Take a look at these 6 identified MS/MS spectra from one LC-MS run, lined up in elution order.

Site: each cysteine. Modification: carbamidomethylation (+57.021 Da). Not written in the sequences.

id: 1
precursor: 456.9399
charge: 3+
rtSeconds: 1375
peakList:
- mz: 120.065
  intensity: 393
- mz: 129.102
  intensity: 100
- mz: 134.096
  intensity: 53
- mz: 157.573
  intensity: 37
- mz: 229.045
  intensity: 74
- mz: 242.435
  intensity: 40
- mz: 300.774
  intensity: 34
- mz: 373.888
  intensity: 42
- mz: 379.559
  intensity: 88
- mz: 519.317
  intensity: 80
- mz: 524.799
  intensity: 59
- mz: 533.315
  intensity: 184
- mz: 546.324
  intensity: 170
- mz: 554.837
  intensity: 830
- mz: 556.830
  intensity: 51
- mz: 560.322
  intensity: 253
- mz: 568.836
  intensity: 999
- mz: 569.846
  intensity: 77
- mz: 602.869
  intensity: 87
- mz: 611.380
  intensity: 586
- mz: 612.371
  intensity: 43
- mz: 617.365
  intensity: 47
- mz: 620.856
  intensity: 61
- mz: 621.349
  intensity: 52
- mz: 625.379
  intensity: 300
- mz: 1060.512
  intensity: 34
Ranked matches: {"KQGPRTRVAAAIT": "90%"}
Modified residues: none
Molecular formula: C58H105N21O17
Matched intensity: 50%
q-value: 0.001
What each peak is: 120.07 is y1; 556.83 is y11²⁺; 620.86 is y12²⁺; 533.32 is b10²⁺; 568.84 is b11²⁺; 625.38 is b12²⁺; 519.32 is y10-H2O²⁺; 524.80 is b10-NH3²⁺; 560.32 is b11-NH3²⁺

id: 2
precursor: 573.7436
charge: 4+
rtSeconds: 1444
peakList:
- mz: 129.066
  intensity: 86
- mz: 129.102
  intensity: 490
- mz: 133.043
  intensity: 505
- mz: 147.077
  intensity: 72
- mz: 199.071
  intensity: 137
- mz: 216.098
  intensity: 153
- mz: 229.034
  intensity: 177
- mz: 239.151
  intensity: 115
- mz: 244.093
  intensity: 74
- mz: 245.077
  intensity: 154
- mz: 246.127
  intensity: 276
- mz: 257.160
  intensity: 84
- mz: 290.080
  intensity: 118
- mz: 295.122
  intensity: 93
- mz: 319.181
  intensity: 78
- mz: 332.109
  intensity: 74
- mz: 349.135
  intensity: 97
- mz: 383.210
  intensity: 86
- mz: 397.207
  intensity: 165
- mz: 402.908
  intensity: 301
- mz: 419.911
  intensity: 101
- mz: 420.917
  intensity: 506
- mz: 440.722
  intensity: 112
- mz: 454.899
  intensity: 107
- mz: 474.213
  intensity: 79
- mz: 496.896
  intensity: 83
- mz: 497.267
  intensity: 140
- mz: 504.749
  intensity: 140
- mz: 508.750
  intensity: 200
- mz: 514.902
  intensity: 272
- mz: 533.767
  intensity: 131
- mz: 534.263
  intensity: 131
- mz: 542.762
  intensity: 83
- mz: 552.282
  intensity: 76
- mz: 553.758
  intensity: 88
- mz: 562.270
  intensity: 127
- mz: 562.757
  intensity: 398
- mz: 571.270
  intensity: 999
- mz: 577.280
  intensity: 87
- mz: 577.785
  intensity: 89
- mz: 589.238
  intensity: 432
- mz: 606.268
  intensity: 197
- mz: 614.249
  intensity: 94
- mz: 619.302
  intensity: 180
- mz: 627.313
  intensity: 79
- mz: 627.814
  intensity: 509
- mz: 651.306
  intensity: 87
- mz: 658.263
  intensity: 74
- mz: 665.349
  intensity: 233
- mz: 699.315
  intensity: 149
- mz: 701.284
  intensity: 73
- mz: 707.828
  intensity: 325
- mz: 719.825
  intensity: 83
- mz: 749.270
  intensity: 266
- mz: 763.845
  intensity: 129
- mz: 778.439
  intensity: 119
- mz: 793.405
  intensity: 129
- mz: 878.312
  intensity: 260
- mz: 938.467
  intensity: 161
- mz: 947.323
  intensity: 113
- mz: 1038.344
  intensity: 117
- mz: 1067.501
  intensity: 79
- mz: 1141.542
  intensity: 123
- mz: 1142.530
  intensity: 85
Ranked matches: {"KQGCDCECLGGGRISHQSQD": "99%"}
Modified residues: only the fixed ones
Molecular formula: C87H142N32O35S3
Matched intensity: 50%
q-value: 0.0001
What each peak is: 349.14 is y3; 614.25 is y5; 701.28 is y6; 542.76 is y10²⁺; 1141.54 is y11; 571.27 is y11²⁺; 627.81 is y12²⁺; 707.83 is y13²⁺; 257.16 is b2; 474.21 is b4; 589.24 is b5; 295.12 is b5²⁺; 749.27 is b6; 878.31 is b7; 1038.34 is b8; 244.09 is y2-H2O; 245.08 is y2-NH3; 332.11 is y3-NH3; 562.27 is y11-H2O²⁺; 562.76 is y11-NH3²⁺; 619.30 is y12-NH3²⁺; 699.32 is y13-NH3²⁺; 239.15 is b2-H2O; 216.10 is internal-QS; 290.08 is internal-CE; 133.04 is immonium C(cam)

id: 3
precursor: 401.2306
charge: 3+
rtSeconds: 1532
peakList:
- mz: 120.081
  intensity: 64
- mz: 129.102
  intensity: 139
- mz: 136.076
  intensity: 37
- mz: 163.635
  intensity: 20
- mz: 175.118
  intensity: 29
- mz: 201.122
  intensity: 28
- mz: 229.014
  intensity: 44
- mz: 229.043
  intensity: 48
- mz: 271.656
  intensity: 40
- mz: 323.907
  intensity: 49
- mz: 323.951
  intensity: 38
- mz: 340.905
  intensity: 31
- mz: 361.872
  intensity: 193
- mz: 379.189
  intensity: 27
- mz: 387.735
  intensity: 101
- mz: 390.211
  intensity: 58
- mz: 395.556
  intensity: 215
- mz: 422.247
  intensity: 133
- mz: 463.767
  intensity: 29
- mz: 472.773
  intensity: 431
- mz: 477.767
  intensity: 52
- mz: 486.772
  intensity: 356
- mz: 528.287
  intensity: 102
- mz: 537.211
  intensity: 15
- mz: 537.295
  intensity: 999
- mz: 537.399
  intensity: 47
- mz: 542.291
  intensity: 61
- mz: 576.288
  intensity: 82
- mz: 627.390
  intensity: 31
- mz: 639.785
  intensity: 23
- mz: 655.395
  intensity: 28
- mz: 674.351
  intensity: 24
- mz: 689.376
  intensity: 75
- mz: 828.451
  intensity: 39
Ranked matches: {"KEVRIWNRT": "99%"}
Modified residues: none
Molecular formula: C53H88N18O14
Matched intensity: 55%
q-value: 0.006
What each peak is: 390.21 is y3; 576.29 is y4; 689.38 is y5; 472.77 is y7²⁺; 537.30 is y8²⁺; 463.77 is b7²⁺; 828.45 is y6-NH3; 528.29 is y8-H2O²⁺; 395.56 is prec-NH3³⁺

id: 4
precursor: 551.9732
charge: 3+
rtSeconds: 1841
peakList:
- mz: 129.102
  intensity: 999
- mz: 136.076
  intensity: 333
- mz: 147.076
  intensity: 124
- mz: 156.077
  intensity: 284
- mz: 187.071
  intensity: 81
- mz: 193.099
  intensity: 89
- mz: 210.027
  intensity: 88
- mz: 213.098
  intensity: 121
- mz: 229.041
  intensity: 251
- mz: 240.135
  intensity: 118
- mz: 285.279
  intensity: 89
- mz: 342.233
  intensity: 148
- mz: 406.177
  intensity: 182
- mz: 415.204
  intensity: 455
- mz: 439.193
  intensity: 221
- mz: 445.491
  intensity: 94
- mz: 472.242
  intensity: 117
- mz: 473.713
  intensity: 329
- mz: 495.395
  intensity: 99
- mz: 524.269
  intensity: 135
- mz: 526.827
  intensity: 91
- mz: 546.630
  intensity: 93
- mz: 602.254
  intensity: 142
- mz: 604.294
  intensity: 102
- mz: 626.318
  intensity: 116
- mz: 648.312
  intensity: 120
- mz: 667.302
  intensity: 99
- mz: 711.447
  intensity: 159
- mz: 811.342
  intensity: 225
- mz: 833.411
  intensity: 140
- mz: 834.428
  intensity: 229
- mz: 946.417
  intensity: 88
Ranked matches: {"KRIEAIVKNYPEGH": "90%"}
Modified residues: none
Molecular formula: C74H120N22O21
Matched intensity: 25%
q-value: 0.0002
What each peak is: 156.08 is y1; 213.10 is y2; 439.19 is y4; 602.25 is y5; 472.24 is y8²⁺; 711.45 is b6; 526.83 is b9²⁺; 136.08 is immonium Y

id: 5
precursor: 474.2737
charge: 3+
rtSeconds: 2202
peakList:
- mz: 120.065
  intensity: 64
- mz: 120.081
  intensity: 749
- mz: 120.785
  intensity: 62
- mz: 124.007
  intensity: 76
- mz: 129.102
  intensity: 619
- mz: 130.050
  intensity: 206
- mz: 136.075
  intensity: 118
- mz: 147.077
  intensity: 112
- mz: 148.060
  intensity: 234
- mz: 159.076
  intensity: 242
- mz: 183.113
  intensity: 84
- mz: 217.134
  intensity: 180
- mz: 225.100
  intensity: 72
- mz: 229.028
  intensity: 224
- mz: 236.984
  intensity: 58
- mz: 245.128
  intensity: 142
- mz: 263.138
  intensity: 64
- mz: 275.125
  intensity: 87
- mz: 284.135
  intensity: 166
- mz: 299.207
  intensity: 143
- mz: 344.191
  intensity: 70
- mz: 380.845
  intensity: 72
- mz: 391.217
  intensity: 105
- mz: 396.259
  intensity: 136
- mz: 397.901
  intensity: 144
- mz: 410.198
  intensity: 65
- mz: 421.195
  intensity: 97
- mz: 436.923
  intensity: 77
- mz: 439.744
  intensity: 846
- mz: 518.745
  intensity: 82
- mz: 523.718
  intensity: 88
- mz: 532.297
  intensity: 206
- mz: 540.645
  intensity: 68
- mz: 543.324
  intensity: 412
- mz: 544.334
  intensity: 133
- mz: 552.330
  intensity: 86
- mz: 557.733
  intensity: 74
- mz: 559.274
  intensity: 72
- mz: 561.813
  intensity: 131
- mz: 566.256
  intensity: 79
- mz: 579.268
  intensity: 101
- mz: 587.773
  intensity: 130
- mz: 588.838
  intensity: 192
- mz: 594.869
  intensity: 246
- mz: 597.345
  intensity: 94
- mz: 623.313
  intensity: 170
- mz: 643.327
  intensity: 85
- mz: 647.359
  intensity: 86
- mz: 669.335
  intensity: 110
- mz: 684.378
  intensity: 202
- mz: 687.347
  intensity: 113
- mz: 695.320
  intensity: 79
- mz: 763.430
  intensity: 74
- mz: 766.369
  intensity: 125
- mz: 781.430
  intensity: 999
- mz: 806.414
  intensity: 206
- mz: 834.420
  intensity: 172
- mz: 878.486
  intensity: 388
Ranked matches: {"KAVPFPPSHRLTA": "99%"}
Modified residues: none
Molecular formula: C66H105N19O16
Matched intensity: 43%
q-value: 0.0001
What each peak is: 597.35 is y5; 684.38 is y6; 781.43 is y7; 391.22 is y7²⁺; 878.49 is y8; 439.74 is y8²⁺; 299.21 is b3; 396.26 is b4; 543.32 is b5; 183.11 is b2-NH3; 217.13 is internal-PF-CO; 245.13 is internal-PF; 120.08 is immonium F

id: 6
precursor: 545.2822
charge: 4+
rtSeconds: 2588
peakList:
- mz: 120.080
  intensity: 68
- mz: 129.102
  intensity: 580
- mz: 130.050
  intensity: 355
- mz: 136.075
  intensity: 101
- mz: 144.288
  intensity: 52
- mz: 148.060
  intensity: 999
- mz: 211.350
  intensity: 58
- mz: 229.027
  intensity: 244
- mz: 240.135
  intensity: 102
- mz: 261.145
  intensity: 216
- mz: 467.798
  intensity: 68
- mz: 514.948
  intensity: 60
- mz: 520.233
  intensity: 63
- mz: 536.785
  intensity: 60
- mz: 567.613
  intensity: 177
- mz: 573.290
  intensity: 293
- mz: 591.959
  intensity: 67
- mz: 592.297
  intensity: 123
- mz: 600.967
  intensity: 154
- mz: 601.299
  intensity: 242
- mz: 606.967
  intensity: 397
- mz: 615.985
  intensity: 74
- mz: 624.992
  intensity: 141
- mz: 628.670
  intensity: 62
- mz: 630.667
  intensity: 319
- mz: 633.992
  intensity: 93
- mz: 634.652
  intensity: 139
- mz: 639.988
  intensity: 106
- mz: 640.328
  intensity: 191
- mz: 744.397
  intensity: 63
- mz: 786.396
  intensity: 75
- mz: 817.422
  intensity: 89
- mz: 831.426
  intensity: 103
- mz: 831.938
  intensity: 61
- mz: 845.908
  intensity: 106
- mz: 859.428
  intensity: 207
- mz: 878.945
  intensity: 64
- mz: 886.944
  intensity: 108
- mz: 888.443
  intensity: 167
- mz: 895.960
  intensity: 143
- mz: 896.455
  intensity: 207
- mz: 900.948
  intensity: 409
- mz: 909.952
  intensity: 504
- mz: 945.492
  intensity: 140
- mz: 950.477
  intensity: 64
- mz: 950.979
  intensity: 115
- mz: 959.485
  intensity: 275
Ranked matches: {"KEFDQEKKANDRLDTVLE": "90%"}
Modified residues: none
Molecular formula: C93H152N26O34
Matched intensity: 57%
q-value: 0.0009
What each peak is: 148.06 is y1; 261.15 is y2; 573.29 is y10²⁺; 591.96 is y15³⁺; 520.23 is b4; 859.43 is b14²⁺; 909.95 is b15²⁺; 606.97 is b15³⁺; 959.49 is b16²⁺; 639.99 is b16³⁺; 130.05 is y1-H2O; 878.95 is y15-NH3²⁺; 240.14 is b2-H2O; 601.30 is b10-NH3²⁺; 900.95 is b15-H2O²⁺; 950.48 is b16-H2O²⁺; 950.98 is b16-NH3²⁺; 120.08 is immonium F; 592.30 is y15³⁺ iso1; 640.33 is b16³⁺ iso1

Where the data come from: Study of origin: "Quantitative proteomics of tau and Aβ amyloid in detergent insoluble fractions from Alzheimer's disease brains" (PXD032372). The sample material stems from Homo sapiens. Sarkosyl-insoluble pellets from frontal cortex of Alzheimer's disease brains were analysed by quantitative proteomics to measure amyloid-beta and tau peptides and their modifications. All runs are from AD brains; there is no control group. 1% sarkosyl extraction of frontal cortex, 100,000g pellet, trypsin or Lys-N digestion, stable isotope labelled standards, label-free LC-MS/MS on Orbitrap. Experimental condition: material: frontal cortex; clinical group: Alzheimer's disease. The digesting enzyme was Lys-N. The instrument was Orbitrap Eclipse, and the fragmentation method was HCD.